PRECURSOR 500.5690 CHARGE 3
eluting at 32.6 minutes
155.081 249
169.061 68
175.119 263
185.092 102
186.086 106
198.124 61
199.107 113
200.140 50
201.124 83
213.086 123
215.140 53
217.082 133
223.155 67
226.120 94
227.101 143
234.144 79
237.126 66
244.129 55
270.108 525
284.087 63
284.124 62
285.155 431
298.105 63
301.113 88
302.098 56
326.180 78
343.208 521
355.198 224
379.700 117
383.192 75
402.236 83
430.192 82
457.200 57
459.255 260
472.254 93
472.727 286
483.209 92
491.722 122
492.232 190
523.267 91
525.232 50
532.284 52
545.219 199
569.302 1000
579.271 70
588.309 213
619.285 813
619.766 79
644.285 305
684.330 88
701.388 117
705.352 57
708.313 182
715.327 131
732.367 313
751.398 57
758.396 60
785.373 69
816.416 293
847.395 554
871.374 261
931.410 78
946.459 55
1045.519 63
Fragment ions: {"y1": 175.119, "b2-H2O": 226.120, "b2-NH3": 227.101, "b2": 244.129, "y5^2+": 285.155, "int ADD": 302.098, "y3-NH3": 326.180, "y3": 343.208, "b4": 430.192, "b9-H2O^2+": 457.200, "y4": 472.254, "b5": 545.219, "y5": 569.302, "b6": 644.285, "y6": 684.330, "b7": 715.327, "y7": 785.373}
Proposed sequence: DKADDVATDPEPAR
Conf.: confident, 99%
Next best: none close
Calculated mass: 1498.6900 Da | Precursor error: -3.2 ppm | Share of listed intensity explained: 34% | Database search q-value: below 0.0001 | Precursor neutral mass: 1498.685 Da

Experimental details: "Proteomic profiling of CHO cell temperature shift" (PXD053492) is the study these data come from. This sample is of Cricetulus griseus origin. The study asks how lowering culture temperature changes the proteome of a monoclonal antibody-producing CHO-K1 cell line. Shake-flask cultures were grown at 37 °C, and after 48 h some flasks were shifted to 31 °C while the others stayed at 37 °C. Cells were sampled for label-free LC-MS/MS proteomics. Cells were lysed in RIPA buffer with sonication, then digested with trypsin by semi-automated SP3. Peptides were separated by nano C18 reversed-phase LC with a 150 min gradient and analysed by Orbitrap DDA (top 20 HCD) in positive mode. The sample: strain: CHO-K1 (monoclonal antibody producing); material: cells; medium: SFM-II; treatment: 37 °C (no shift). The protease here was trypsin. Measured on Orbitrap Eclipse (HCD).